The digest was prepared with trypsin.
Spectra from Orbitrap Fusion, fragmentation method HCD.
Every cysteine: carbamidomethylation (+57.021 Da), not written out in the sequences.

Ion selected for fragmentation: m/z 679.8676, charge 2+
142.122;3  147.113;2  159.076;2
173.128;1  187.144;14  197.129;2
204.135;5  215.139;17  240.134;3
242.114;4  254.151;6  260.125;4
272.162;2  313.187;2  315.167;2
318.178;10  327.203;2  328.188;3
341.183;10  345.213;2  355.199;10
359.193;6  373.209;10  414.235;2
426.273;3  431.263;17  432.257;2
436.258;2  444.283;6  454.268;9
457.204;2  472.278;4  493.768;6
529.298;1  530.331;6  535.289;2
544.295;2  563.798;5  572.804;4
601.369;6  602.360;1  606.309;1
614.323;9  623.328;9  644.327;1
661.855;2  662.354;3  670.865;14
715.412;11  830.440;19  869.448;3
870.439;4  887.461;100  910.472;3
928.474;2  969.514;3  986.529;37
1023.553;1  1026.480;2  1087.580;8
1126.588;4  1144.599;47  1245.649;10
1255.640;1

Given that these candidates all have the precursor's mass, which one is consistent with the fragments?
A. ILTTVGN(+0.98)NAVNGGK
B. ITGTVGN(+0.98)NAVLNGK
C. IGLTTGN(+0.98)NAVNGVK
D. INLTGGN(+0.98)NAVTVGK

Answer: B
Ion matches (b and y): 4 for A, 24 for B, 3 for C and 4 for D.

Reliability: very high, 98%
Matched peaks: 147.113 is y(1) | 159.076 is internal TG | 187.144 is a(2) | 197.129 is b(2)-H2O | 204.135 is y(2) | 215.139 is b(2) | 242.114 is internal TGT-H2O | 254.151 is b(3)-H2O | 260.125 is internal TGT | 272.162 is b(3) | 315.167 is internal GTVG | 318.178 is y(3) | 327.203 is internal VLN | 345.213 is a(4) | 355.199 is b(4)-H2O | 359.193 is internal TGTV | 373.209 is b(4) | 414.235 is y(4)-NH3 | 431.263 is y(4) | 444.283 is a(5) | 454.268 is b(5)-H2O | 472.278 is b(5) | 493.768 is y(10)(2+) | 529.298 is b(6) | 530.331 is y(5) | 535.289 is y(11)-H2O(2+) | 544.295 is y(11)(2+) | 563.798 is y(12)-H2O(2+) | 572.804 is y(12)(2+) | 601.369 is y(6) | 614.323 is y(13)-H2O(2+) | 623.328 is y(13)(2+) | 644.327 is b(7) | 670.865 is parent-H2O(2+) | 715.412 is y(7) | 830.440 is y(8) | 870.439 is y(9)-NH3 | 887.461 is y(9) | 910.472 is b(10)-H2O | 928.474 is b(10) | 986.529 is y(10) | 1023.553 is b(11)-H2O | 1087.580 is y(11) | 1126.588 is y(12)-H2O | 1144.599 is y(12) | 1245.649 is y(13)